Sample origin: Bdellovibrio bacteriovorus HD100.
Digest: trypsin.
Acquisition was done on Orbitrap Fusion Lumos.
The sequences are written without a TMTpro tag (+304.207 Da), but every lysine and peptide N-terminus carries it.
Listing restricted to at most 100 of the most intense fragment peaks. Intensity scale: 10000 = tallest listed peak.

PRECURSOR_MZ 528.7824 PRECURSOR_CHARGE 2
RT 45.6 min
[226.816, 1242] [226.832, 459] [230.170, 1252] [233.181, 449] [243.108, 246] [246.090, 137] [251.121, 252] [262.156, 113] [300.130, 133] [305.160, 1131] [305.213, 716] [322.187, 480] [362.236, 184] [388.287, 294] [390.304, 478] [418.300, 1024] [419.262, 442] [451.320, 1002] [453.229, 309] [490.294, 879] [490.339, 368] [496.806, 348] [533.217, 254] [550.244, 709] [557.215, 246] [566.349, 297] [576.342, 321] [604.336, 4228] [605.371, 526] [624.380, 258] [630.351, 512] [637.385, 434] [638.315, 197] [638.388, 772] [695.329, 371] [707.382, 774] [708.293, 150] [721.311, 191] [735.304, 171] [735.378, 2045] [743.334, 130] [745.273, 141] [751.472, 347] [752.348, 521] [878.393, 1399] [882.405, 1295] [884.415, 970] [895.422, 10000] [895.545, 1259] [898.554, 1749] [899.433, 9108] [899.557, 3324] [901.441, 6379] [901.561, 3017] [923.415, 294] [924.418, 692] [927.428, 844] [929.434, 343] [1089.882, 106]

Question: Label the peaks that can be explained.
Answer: y2-NH3 (305.160), tag ion (305.213), y2 (322.187), b1 (362.236), b2 (419.262), y3 (453.229), b3 (490.294), y4-NH3 (550.244), a4 (576.342), b4 (604.336), y5 (638.315), y6 (695.329), a5 (707.382), b5 (735.378)

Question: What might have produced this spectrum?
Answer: GGANMFR
How sure: firm, 98%

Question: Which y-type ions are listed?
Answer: y2, y3, y5 and y6.

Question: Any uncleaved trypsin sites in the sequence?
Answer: None.